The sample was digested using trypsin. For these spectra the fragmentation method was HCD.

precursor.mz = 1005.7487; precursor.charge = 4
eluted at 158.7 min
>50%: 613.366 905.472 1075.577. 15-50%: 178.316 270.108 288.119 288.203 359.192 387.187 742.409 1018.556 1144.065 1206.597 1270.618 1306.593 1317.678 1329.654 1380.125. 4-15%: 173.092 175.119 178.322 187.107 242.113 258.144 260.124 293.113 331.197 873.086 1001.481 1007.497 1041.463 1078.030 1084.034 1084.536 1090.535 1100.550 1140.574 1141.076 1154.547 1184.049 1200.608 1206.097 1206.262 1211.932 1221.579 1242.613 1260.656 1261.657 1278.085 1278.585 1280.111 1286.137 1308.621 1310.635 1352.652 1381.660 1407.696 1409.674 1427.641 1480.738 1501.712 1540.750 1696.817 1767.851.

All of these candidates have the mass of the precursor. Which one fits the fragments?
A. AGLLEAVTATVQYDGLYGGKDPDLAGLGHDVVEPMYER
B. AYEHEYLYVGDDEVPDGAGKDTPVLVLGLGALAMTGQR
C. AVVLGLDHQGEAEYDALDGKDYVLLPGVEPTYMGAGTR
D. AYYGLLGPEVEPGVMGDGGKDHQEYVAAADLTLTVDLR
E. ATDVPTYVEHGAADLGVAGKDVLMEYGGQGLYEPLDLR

E

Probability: 0.99
Fragment matches:
y1	175.119
y2	288.203
y5	613.366
y6	742.409
y7	905.472
y8	1018.556
y9	1075.577
y11	1260.656
y12	1317.678
y13	1480.738
y34(3+)	1211.932
b2	173.092
b3	288.119
b4	387.187
b14	1427.641
b17	1696.817
b18	1767.851
b22(2+)	1084.034
b23(2+)	1140.574
b24(2+)	1206.097
b25(2+)	1270.618
b30(2+)	1501.712
b30(3+)	1001.481
b35(3+)	1206.597
b3-H2O	270.108
a3	260.124
a4	359.192
internal-EY	293.113
b22(2+) iso1	1084.536
b23(2+) iso1	1141.076
y11 iso1	1261.657